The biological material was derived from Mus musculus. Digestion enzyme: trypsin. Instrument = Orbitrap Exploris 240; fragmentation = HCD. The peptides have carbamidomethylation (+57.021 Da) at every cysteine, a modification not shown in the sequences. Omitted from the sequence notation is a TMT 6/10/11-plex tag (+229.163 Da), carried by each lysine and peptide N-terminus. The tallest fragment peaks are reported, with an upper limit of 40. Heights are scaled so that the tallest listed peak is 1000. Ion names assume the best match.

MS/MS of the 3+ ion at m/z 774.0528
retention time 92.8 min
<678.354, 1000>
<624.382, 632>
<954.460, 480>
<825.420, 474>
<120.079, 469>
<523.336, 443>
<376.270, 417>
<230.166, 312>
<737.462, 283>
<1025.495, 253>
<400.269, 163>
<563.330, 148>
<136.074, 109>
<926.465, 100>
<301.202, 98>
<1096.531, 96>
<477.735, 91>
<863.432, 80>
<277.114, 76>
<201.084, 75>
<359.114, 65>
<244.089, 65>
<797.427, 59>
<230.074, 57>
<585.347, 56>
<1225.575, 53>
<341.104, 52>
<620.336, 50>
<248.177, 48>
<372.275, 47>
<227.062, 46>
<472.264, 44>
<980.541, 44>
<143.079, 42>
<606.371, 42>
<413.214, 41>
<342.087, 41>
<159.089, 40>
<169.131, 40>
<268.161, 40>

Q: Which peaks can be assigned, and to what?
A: 376.270 = y1, 523.336 = y2, 624.382 = y3, 737.462 = y4, 980.541 = y6, 301.202 = b1, 400.269 = b2, 563.330 = b3, 678.354 = b4, 825.420 = b5, 954.460 = b6, 1025.495 = b7, 1096.531 = b8, 1225.575 = b9, 606.371 = y3-H2O, 372.275 = a2, 797.427 = a5, 926.465 = a6, 143.079 = int(AA), 201.084 = int(EA), 230.074 = int(DN), 244.089 = int(NE), 277.114 = int(FE), 341.104 = int(EDN-H2O), 359.114 = int(EDN), 120.079 = imm(F), 136.074 = imm(Y), 230.166 = cleaved tag

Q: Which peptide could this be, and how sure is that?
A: AVYDFEAAEDNELTFK, 99%

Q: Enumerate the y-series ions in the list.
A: y1, y2, y3, y4 and y6.

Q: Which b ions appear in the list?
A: b1, b2, b3, b4, b5, b6, b7, b8 and b9.